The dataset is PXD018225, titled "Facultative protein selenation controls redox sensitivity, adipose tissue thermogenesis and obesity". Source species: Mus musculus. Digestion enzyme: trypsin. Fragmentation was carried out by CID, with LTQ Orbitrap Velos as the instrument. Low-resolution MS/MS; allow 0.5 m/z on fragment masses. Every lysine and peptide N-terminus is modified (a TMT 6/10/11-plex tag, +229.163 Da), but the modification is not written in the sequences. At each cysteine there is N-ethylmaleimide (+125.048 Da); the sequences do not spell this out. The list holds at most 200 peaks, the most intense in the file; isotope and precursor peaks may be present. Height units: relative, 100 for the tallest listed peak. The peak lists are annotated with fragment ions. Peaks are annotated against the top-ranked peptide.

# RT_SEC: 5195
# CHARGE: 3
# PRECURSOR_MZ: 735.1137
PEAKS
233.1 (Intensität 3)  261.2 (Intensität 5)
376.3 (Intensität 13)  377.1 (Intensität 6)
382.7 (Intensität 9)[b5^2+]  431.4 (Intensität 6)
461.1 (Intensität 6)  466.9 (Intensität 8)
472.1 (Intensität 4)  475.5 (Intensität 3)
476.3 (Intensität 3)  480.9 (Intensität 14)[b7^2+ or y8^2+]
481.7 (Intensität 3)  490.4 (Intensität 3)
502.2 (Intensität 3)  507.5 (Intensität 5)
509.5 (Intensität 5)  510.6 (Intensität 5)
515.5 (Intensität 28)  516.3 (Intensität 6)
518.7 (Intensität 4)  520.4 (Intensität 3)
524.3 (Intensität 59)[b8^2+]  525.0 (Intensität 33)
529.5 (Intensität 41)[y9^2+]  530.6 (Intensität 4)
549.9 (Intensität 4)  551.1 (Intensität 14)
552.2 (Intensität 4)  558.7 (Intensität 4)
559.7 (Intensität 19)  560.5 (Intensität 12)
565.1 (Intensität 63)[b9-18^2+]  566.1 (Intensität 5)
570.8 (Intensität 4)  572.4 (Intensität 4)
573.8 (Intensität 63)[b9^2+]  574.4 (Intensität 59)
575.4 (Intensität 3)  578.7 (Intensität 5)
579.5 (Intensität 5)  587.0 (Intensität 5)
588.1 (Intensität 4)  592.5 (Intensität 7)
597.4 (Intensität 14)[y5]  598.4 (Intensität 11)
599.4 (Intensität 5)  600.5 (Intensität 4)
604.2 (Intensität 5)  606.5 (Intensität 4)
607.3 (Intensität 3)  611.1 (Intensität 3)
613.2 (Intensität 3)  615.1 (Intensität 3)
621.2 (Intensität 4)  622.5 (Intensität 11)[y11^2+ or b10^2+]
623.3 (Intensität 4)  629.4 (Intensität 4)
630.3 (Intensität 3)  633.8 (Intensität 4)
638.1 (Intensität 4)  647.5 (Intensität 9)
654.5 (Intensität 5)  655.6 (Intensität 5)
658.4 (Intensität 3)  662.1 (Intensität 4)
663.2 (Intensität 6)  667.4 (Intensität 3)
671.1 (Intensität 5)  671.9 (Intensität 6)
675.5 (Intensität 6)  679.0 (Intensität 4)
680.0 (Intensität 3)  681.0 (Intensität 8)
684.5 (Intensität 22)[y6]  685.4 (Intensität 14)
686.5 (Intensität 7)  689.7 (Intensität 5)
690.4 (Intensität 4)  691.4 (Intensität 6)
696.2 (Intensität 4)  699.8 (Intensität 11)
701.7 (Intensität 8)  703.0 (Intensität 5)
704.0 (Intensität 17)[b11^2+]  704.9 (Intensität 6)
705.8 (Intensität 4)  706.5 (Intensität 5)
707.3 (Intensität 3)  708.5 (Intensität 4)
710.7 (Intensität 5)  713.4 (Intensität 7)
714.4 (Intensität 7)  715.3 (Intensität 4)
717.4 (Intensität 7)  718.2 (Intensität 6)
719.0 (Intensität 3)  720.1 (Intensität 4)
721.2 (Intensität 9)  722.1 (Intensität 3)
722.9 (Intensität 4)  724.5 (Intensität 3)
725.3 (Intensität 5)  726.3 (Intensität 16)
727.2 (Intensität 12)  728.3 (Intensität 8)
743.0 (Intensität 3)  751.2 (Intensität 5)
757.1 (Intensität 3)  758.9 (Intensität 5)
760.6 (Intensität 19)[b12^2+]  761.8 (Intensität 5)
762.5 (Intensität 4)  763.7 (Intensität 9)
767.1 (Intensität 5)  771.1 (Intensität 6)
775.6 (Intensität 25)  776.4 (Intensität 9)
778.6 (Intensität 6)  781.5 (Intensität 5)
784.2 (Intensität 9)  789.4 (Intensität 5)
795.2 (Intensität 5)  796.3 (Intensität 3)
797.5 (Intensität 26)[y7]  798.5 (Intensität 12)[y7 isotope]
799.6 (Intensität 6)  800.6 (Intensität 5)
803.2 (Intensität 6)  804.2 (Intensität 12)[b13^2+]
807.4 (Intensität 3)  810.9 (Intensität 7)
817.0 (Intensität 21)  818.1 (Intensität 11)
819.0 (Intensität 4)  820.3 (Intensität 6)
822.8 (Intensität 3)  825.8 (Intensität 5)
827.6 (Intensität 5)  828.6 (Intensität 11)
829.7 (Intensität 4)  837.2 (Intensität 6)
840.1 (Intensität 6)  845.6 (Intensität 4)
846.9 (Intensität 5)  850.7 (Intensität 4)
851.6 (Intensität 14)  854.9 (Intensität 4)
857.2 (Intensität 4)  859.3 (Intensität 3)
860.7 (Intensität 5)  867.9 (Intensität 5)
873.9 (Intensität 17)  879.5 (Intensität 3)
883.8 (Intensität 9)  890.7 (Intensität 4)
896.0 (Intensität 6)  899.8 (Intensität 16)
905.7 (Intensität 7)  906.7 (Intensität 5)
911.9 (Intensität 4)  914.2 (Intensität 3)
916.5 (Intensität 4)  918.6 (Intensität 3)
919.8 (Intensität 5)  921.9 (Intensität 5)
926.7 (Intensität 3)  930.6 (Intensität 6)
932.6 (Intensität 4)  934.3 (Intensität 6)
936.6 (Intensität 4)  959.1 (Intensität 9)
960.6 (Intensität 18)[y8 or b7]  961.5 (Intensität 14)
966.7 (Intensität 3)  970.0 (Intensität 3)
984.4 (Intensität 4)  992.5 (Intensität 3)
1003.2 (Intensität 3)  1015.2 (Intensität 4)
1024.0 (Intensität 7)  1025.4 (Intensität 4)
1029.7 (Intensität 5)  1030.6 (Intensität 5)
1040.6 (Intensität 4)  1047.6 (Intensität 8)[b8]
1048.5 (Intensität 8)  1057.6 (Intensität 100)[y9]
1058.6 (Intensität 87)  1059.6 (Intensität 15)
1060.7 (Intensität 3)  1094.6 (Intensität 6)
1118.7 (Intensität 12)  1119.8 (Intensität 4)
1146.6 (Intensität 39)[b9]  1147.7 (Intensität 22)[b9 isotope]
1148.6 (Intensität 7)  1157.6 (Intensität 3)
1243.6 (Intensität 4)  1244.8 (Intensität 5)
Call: RPSPPPVSVPYLSPLVLR
Assignment confidence: 0.99
PTMs: only the fixed ones
Formula: C101[13C]4H172N25[15N]O25
Error: +4.6 ppm
Cleavages seen: 6 of 17
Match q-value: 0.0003
Protein match: DENN domain-containing protein 4C (Dennd4c, A6H8H2)
Position in protein: 1674-1691
Precursor neutral mass: 2202.319 Da